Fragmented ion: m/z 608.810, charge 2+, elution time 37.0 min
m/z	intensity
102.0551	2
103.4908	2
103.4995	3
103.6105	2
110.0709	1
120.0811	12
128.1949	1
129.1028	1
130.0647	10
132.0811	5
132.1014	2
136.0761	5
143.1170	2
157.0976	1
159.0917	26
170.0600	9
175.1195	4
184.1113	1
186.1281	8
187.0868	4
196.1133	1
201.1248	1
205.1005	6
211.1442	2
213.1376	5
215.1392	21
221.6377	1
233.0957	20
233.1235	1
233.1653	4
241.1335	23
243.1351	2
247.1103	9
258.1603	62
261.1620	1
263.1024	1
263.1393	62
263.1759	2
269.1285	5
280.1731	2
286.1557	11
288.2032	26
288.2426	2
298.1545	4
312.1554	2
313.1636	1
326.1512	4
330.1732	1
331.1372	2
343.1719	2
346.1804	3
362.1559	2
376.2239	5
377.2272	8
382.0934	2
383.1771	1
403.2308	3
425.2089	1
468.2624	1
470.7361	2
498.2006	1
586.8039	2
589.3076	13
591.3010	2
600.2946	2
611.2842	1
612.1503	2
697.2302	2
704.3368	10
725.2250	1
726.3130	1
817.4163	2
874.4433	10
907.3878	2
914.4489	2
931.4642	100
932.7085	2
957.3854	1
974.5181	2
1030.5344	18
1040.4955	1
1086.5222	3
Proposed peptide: WVGGIDWDLR
Posterior probability: 99%
Chemical formula: C57H81N15O15
Explained intensity: 48%
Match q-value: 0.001
Specificity: one end was not made by the enzyme
Interpreted peaks: 129.1028 is int(VG-CO), 157.0976 is int(VG), 159.0917 is imm(W), 175.1195 is y1, 258.1603 is a2, 286.1557 is b2, 288.2032 is y2, 403.2308 is y3, 589.3076 is y4, 600.2946 is precursor-NH3(2+), 704.3368 is y5, 817.4163 is y6, 874.4433 is y7, 931.4642 is y8, 1030.5344 is y9

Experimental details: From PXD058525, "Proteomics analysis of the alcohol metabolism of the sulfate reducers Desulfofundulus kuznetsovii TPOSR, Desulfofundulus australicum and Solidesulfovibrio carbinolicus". Recorded for this sample: organism: Desulfofundulus kuznetsovii; strain: TPOSR; material: cells; genotype: wild type; treatment: electron donor: lactate (control); dose: 20 mM; time: mid-exponential phase; setting: 55 °C. Digested with trypsin. Precursors were fragmented using HCD; instrument: Orbitrap Exploris 480.